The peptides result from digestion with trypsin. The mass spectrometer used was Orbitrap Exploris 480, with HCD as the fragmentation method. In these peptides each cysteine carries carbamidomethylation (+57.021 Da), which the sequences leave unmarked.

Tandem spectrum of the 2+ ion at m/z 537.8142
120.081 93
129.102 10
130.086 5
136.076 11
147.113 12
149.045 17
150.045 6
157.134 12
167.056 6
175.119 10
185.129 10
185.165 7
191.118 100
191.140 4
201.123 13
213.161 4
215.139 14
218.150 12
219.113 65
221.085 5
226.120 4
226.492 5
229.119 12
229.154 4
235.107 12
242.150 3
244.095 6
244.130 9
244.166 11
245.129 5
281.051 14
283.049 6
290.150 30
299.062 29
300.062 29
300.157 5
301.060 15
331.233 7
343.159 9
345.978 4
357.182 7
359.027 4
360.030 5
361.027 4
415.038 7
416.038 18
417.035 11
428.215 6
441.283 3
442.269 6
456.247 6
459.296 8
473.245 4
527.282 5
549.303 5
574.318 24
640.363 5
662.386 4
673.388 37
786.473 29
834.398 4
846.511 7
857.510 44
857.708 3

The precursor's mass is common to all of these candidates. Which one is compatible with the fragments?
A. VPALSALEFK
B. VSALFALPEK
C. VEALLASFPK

Select C (VEALLASFPK). b and y ions matched to peaks: 1 for A, 1 for B and 7 for C.

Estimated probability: 0.98
Fragment matches:
* 120.081 = immonium F
* 129.102 = y1-H2O
* 130.086 = y1-NH3
* 147.113 = y1
* 201.123 = a2
* 229.119 = b2
* 244.166 = y2
* 300.157 = b3
* 549.303 = y5
* 662.386 = y6
* 846.511 = y8